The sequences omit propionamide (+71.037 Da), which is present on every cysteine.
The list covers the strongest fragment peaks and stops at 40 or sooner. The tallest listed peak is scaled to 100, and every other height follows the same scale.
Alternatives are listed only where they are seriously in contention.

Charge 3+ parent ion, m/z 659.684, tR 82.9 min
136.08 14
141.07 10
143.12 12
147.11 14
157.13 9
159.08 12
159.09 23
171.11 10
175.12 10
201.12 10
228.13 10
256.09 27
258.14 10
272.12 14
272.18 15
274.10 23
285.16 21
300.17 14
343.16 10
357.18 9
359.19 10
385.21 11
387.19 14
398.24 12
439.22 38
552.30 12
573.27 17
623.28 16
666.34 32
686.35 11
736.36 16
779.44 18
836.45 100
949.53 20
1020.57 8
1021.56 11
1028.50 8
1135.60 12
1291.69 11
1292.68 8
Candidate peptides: {"GTDLWLGVDALGLNIYEK": 0.99}
Mods: none; Chemical formula: C91H141N21O28; Calculated mass: 1976.0255 Da; Bond coverage: 14 of 17; From protein: Ezrin (EZR, P31976); Neutral mass: 1976.030 Da; Order taken from the database: G1-T2, G7-V8, Y16-E17
Peak labels:
136.08 14 Imm-Y
141.07 10 b(2)-H2O+
143.12 12 internal-LG-CO
147.11 14 y(1)+
157.13 9 ?
159.08 12 b(2)+
159.09 23 Imm-W
171.11 10 internal-LG
175.12 10 ?
201.12 10 ?
228.13 10 internal-LN
256.09 27 b(3)-H2O+
258.14 10 y(2)-H2O+
272.12 14 internal-GVD
272.18 15 internal-LW-CO
274.10 23 b(3)+
285.16 21 internal-GLN
300.17 14 internal-LW
343.16 10 internal-GVDA
357.18 9 ?
359.19 10 a(4)+
385.21 11 internal-LGVD
387.19 14 b(4)+
398.24 12 internal-LGLN
439.22 38 y(3)+
552.30 12 y(4)+
573.27 17 b(5)+
623.28 16 ?
666.34 32 y(5)+
686.35 11 b(6)+
736.36 16 ?
779.44 18 y(6)+
836.45 100 y(7)+
949.53 20 y(8)+
1020.57 8 y(9)+
1021.56 11 ?
1028.50 8 b(10)+
1135.60 12 y(10)+
1291.69 11 y(12)+
1292.68 8 ?

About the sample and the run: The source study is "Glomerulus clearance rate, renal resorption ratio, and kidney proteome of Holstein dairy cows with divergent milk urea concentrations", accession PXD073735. Origin (species): Bos taurus. Conditions of this sample: strain: German Holstein; material: kidney cortex and medulla; medium: total mixed ration, 15% crude protein. Enzyme used for proteolysis: trypsin. Acquired on Q Exactive HF.